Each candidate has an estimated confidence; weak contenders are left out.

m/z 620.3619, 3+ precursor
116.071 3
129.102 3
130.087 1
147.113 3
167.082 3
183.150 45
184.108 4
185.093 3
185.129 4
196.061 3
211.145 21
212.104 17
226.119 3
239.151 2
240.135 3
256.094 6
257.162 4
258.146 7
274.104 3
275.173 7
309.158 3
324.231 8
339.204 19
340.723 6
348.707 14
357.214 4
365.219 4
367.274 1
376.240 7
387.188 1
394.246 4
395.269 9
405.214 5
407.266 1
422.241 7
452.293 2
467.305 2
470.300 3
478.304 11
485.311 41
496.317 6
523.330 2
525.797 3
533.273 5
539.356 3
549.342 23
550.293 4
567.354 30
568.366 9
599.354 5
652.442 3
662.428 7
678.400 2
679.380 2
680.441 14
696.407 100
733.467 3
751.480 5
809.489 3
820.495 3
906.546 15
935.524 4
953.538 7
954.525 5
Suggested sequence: PILATALASDPIPNPLQK, probability 99%
Modified residues: none
Bond coverage: 14 of 17
Taxon: Homo sapiens
Neutral mass: 1858.064 Da
Peak assignments: 129.102 y1-H2O, 130.087 y1-NH3, 147.113 y1, 183.150 a2, 184.108 internal PN-CO, 185.129 internal LA, 211.145 b2, 212.104 internal PN, 256.094 internal ASD-H2O, 257.162 y2-H2O, 258.146 y2-NH3, 274.104 internal ASD, 275.173 y2, 309.158 internal PNP, 324.231 b3, 339.204 internal PLQ, 348.707 y6(2+), 357.214 internal LATA, 367.274 a4, 387.188 internal LASD, 395.269 b4, 422.241 internal PIPN, 478.304 b5-H2O, 485.311 y4, 496.317 b5, 539.356 a6, 549.342 b6-H2O, 567.354 b6, 599.354 y5, 652.442 a7, 662.428 b7-H2O, 679.380 y6-NH3, 680.441 b7, 696.407 y6, 733.467 b8-H2O, 751.480 b8, 809.489 y7, 820.495 b9-H2O, 906.546 y8, 935.524 b10-H2O, 953.538 b10

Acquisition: The sample was sourced from Homo sapiens. How were the ions fragmented? By HCD.